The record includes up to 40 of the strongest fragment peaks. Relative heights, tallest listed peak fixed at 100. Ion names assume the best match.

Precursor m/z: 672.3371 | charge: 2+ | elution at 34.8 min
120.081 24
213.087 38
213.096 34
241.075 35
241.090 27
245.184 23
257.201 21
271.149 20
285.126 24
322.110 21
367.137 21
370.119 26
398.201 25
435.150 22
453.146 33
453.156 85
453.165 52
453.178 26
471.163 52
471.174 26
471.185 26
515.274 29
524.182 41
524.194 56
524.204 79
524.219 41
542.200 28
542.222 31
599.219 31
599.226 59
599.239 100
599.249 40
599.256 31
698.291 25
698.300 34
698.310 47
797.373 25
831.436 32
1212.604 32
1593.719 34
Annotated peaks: {"y2 +LI": 245.184, "b3 +(-17.03)-QEE": 370.119, "b4 +T": 471.174, "b5 +A": 542.200, "b6 +G": 599.226, "b7 +V": 698.300, "b8 +V": 797.373, "b4-H2O": 453.165, "b5-H2O": 524.194, "a2": 213.087}
Rank 1: (-17.03)-QEETAGVVSTNLI
Posterior probability: 0.99
PTMs: cyclisation to pyroglutamate on the N-terminus
Theoretical neutral mass: 1342.6616 Da
Precursor error: -1.5 ppm
Explained intensity: 25%
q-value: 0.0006
From protein: HLA class II histocompatibility antigen, DP beta 1 chain (HLA-DPB1, P04440)
Taxon: Homo sapiens
Precursor neutral mass: 1342.660 Da

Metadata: Sample from Homo sapiens. Sample details: run type: fraction series; strain: IHW09090; material: HLA-homozygous B lymphoblastoid cells; medium: RPMI with 15% fetal bovine serum and sodium pyruvate; extract: HLA-DQ-bound peptides (SPVL3 antibody affinity eluate); fraction: RP-HPLC fraction 23. Peptides analyzed as is, no protease digest. Measured on TripleTOF 5600.